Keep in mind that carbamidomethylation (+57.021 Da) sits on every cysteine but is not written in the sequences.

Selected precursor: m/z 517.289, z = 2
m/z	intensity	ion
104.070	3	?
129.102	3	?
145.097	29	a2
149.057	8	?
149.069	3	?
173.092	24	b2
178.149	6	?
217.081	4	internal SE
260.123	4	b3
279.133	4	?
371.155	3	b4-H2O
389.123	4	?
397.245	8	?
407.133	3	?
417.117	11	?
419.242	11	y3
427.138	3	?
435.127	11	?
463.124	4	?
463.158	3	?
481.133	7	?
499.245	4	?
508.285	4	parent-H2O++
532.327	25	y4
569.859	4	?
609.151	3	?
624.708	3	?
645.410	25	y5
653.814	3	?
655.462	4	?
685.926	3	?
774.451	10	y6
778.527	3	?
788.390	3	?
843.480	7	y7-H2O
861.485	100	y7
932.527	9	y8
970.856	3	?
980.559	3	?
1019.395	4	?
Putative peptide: TASELLMRL, secure
Chemical formula: C44H80N12O14S | Theoretical neutral mass: 1032.5638 Da | Share of listed intensity explained: 68% | Cleavages seen: 6 of 8 | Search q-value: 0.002 | Source protein: Spectrin beta chain, non-erythrocytic 1 (SPTBN1, Q01082) | Location: 1263-1271 | Precursor neutral mass: 1032.563 Da

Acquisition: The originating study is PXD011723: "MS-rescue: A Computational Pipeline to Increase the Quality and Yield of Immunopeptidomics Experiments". The sample was obtained from Homo sapiens. Immunopeptidomics of the Jurkat T-cell leukemia line, in which HLA class I peptides were isolated after cell lysis with different detergents at concentrations above or below their critical micelle concentration. The data serve to test a computational pipeline that refines peptide-spectrum assignment using the HLA allele binding specificities of the cell line. Detergent lysis, W6/32 anti-HLA class I immunoprecipitation, acid elution, reversed-phase prefractionation pooled into two fractions (odd/even), nano-UPLC-MS/MS on Orbitrap Fusion Lumos, unspecific cleavage, label-free. Which protease was used? None; the peptides were measured undigested. Mass spectrometer used: Orbitrap Fusion Lumos.